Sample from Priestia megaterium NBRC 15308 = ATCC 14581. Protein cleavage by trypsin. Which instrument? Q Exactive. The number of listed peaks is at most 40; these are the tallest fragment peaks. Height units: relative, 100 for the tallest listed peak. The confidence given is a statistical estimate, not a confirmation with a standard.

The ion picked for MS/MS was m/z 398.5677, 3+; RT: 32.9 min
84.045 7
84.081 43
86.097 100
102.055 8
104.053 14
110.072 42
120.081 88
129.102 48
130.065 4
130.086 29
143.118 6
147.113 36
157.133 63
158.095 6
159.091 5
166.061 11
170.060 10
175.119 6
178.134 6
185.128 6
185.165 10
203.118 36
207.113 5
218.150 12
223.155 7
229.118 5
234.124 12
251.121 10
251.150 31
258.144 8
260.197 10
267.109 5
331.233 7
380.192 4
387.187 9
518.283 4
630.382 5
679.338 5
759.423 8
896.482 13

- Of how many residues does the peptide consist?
  11 residues in total.

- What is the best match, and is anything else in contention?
  1) AILHEAVEIAK [confident]

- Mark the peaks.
  Imm-E-H2O 84.045
Imm-K-NH3 84.081
Imm-L/I 86.097
Imm-E 102.055
Imm-H 110.072
y1-H2O 129.102
y1-NH3 130.086
y1 147.113
a2 157.133
b2 185.128
y2 218.150
int(LH-CO) 223.155
int(VE) 229.118
int(LH) 251.150
int(HE) 267.109
y3 331.233
int(LHE) 380.192
y6 630.382
y7 759.423
y8 896.482

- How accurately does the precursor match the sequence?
  The error is -0.3 ppm, given a calculated m/z of 398.5678.

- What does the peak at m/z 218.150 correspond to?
  The peak at m/z 218.150 is assigned to y2, which represents the last 2 residues (AK), charge 1+.

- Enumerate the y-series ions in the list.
  y1, y2, y3, y6, y7 and y8.